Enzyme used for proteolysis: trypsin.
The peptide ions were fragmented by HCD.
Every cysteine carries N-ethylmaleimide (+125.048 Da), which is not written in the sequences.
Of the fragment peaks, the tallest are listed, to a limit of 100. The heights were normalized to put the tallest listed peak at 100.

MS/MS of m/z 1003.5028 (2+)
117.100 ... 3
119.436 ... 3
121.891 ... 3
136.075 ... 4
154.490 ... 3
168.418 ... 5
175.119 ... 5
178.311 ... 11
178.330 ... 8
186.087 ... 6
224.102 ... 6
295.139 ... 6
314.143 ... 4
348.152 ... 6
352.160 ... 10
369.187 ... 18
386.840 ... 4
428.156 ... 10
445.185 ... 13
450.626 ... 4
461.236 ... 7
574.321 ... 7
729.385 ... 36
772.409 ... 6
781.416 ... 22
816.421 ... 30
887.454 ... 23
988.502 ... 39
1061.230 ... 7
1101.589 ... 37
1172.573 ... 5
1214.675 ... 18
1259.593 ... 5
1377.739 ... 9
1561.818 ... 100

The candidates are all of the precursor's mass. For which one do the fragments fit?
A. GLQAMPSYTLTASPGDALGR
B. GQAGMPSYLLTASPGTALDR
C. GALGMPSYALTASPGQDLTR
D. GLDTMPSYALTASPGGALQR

Option B, GQAGMPSYLLTASPGTALDR.

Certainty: confident
Fragment annotation: 175.119 -> y1 | 729.385 -> y7 | 816.421 -> y8 | 887.454 -> y9 | 988.502 -> y10 | 1101.589 -> y11 | 1214.675 -> y12 | 1377.739 -> y13 | 1561.818 -> y15 | 781.416 -> y15^2+ | 186.087 -> b2 | 314.143 -> b4 | 445.185 -> b5 | 772.409 -> y15-18^2+ | 428.156 -> b5-17 | 1172.573 -> b12-18 | 1259.593 -> b13-18 | 348.152 -> int. PSY | 461.236 -> int. PSYL | 574.321 -> int. PSYLL | 136.075 -> imm(Y)